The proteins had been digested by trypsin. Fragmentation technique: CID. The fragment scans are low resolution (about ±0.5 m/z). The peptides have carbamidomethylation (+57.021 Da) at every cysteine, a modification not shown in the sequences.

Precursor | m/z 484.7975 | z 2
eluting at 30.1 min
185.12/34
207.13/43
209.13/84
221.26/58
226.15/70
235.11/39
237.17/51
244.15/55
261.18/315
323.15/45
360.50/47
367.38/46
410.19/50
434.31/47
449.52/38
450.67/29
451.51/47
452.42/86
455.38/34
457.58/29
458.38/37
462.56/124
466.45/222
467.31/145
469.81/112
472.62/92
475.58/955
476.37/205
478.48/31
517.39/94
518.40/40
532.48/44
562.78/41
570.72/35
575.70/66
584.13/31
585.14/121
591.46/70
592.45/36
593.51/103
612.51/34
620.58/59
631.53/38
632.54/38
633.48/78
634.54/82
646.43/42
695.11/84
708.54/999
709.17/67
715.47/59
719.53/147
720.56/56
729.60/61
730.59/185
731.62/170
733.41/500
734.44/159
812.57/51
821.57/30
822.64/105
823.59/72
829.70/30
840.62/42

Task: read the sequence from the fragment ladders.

Precursor m/z 484.7975, charge 2+, neutral mass 967.580 Da.

The y ions, taken from the C-terminus, build up from water plus a proton (19.018):
y2 261.18: +242.16 = a mass that would fit E + L/I, or K/Q + N
y 715.47: +454.29 = a stretch of undetermined residues
y 812.57: +97.10 = P
The gap from the last y ion to the whole peptide (MH+) is 156.02, which corresponds to R

Reading from the N-terminal end, the b series starts at a proton (1.007):
b 367.38: +366.37 = a stretch of undetermined residues
b 593.51: +226.13 = a mass that would fit E + P, or L/I + L/I
b 708.54: +115.03 = D
b 822.64: +114.10 = N
Last b ion to MH+ minus water: 127.94 = K/Q

Between the cleavages of b 367.38 and y 715.47, by the precursor mass: 113.25 = L/I

So far the sequence reads RPL(226.13 Da)DN(K/Q), with masses in place of the unread parts. L = Leu or Ile.

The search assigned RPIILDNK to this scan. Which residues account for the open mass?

The gap of 226.13 is IL, calculated 226.168.
The whole peptide comes to 967.581 Da, against 967.580 measured.

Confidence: confident, 99%
Peak labels:
- a2, 226.15
- b2-NH3, 237.17
- y2, 261.18
- b3, 367.38
- a4, 452.42
- parent-H2O²⁺, 475.58
- b5, 593.51
- b6, 708.54
- y6, 715.47
- y7, 812.57
- b7, 822.64
- b7 isotope, 823.59